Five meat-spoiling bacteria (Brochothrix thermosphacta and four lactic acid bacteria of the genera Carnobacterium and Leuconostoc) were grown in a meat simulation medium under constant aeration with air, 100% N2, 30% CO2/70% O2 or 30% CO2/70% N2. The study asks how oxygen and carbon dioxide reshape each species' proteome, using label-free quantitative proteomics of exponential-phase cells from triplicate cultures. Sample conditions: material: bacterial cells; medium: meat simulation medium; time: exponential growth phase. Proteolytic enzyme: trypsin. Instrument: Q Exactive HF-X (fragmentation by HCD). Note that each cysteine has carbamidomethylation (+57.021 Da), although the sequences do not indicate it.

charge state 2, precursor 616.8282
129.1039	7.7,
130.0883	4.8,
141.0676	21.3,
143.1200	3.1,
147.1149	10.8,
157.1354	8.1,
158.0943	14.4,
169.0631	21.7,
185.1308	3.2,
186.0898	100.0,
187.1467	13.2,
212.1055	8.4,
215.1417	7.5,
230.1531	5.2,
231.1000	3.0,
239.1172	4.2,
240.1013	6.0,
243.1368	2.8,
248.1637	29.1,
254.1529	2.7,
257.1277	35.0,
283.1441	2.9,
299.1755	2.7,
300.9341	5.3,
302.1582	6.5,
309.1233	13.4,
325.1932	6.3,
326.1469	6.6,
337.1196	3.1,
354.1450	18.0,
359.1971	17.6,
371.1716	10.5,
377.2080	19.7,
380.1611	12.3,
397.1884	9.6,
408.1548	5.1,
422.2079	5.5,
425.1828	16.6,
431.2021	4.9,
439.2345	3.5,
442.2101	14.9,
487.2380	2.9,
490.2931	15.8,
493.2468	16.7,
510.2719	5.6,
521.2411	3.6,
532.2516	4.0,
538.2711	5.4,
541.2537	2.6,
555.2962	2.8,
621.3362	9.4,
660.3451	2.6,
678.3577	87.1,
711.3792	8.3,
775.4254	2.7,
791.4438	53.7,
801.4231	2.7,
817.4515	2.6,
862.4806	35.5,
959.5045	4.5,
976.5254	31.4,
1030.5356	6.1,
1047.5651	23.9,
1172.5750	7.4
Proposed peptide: ANANALGMIETK, probability 0.99
Formula: C51H89N15O18S | Explained intensity: 78% | Bonds covered: 10 of 11 | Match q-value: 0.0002 | Order not fixed by the main ion series: A1-N2
Peak assignments: 129.10 (y_1-H2O), 130.09 (y_1-NH3), 147.11 (y_1), 157.14 (internal-AL-CO), 158.09 (a_2), 169.06 (b_2-NH3), 185.13 (internal-AL), 186.09 (b_2), 215.14 (internal-IE-CO), 230.15 (y_2-H2O), 231.10 (internal-ET), 239.12 (b_3-H2O), 240.10 (b_3-NH3), 243.14 (internal-IE), 248.16 (y_2), 257.13 (b_3), 299.18 (internal-NAL), 302.16 (internal-LGM), 354.15 (b_4-NH3), 359.20 (y_3-H2O), 371.17 (b_4), 377.21 (y_3), 425.18 (b_5-NH3), 431.20 (internal-GMIE), 442.21 (b_5), 490.29 (y_4), 538.27 (b_6-NH3), 555.30 (b_6), 621.34 (y_5), 660.35 (y_6-H2O), 678.36 (y_6), 791.44 (y_7), 862.48 (y_8), 959.50 (y_9-NH3), 976.53 (y_9), 1030.54 (y_10-NH3), 1047.57 (y_10)